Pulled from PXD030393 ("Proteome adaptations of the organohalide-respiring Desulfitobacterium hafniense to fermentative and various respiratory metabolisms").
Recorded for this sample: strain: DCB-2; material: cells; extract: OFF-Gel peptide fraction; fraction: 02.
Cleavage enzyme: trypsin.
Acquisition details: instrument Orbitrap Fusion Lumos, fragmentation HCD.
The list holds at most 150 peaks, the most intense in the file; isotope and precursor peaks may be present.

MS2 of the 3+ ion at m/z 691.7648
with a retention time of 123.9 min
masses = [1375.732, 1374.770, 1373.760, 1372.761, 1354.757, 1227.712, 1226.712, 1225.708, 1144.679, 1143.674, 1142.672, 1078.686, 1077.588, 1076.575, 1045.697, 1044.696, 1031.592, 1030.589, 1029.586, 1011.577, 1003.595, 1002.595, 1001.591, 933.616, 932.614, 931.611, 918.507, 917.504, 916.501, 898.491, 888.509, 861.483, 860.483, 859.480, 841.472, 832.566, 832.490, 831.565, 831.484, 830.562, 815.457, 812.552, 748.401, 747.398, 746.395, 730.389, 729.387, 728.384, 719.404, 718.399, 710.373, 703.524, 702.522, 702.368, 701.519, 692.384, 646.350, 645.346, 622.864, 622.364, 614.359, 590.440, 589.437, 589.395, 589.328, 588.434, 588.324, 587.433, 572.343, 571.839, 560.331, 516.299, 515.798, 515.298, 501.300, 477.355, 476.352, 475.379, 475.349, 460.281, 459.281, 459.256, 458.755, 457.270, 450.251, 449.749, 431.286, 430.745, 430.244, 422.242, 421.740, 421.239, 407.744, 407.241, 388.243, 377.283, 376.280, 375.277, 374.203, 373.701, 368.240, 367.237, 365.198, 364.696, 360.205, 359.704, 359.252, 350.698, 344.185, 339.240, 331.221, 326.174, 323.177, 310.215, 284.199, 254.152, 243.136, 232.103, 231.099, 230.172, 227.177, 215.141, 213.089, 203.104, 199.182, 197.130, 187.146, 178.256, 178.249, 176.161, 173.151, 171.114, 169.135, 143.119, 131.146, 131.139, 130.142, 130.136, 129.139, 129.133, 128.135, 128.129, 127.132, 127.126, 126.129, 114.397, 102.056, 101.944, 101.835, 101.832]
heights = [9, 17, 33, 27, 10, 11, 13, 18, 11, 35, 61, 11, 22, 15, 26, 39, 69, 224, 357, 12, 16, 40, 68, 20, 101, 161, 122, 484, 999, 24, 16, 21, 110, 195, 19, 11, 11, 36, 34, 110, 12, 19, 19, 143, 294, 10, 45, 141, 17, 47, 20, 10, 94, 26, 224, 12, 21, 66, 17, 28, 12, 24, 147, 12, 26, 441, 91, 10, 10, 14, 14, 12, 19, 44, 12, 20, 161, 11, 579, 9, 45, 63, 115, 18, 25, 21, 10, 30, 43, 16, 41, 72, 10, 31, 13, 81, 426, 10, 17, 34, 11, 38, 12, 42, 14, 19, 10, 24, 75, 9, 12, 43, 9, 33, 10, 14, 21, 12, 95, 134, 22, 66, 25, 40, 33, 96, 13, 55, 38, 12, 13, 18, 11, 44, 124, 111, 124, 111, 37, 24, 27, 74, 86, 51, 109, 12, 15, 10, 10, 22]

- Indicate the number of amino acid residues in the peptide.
  16 residues long.

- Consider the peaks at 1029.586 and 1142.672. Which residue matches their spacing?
  A gap of 113.086 fits leucine or isoleucine (L/I), residue mass 113.084.

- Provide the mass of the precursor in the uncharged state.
  Result 2072.273 Da; calc: (m/z − 1.00728) × 3.

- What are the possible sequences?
  [TMT6plex]-TGAEGTLGIITEIIVK[TMT6plex]
Confidence in the match: 0.99

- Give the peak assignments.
  imm(E) 102.06
reporter ion 126.13
reporter ion 127.13
reporter ion 127.13
reporter ion 128.13
reporter ion 128.14
reporter ion 129.13
reporter ion 129.14
reporter ion 130.14
reporter ion 130.14
reporter ion 131.14
reporter ion 131.15
internal LG-CO 143.12
internal LG 171.11
internal TL-CO 187.15
internal TL-H2O 197.13
internal II-CO 199.18
internal TE-CO 203.10
internal TE-H2O 213.09
internal TL 215.14
internal II 227.18
intact tag 230.17
internal TE 231.10
internal TE isotope 232.10
internal EI 243.14
internal LGI 284.20
internal ITE-H2O 326.17
b(1)+ 331.22
internal ITE 344.19
y(1)-NH3+ 359.25
y(1)+ 376.28
y(1)+ isotope 377.28
b(2)+ 388.24
a(3)+ 431.29
internal IITE 457.27
b(3)+ 459.28
b(3)+ isotope 460.28
y(2)+ 475.35
y(2)+ isotope 476.35
y(2)+ 2nd isotope 477.36
a(4)+ 560.33
b(4)+ 588.32
y(3)+ 588.43
b(4)+ isotope 589.33
y(3)+ isotope 589.44
y(3)+ 2nd isotope 590.44
b(5)+ 645.35
b(5)+ isotope 646.35
y(4)+ 701.52
y(4)+ isotope 702.52
y(4)+ 2nd isotope 703.52
a(6)+ 718.40
a(6)+ isotope 719.40
b(6)-H2O+ 728.38
b(6)-H2O+ isotope 729.39
b(6)-H2O+ 2nd isotope 730.39
b(6)+ 746.40
b(6)+ isotope 747.40
b(6)+ 2nd isotope 748.40
y(5)-H2O+ 812.55
y(5)+ 830.56
a(7)+ 831.48
y(5)+ isotope 831.57
a(7)+ isotope 832.49
y(5)+ 2nd isotope 832.57
b(7)-H2O+ 841.47
b(7)+ 859.48
b(7)+ isotope 860.48
b(7)+ 2nd isotope 861.48
a(8)+ 888.51
b(8)-H2O+ 898.49
b(8)+ 916.50
b(8)+ isotope 917.50
b(8)+ 2nd isotope 918.51
y(6)+ 931.61
y(6)+ isotope 932.61
y(6)+ 2nd isotope 933.62
a(9)+ 1001.59
a(9)+ isotope 1002.60
a(9)+ 2nd isotope 1003.60
b(9)-H2O+ 1011.58
b(9)+ 1029.59
b(9)+ isotope 1030.59
b(9)+ 2nd isotope 1031.59
y(7)+ 1044.70
y(7)+ isotope 1045.70
b(10)+ 1142.67
b(10)+ isotope 1143.67
b(10)+ 2nd isotope 1144.68
b(11)-H2O+ 1225.71
b(11)-H2O+ isotope 1226.71
b(11)-H2O+ 2nd isotope 1227.71
b(12)-H2O+ 1354.76
b(12)+ 1372.76
b(12)+ isotope 1373.76
b(12)+ 2nd isotope 1374.77

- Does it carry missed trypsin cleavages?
  None present.

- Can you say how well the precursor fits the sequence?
  The m/z should be 691.7572 in theory, so the error is +10.9 ppm.

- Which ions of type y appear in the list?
  y1, y2, y3, y4, y5, y6 and y7.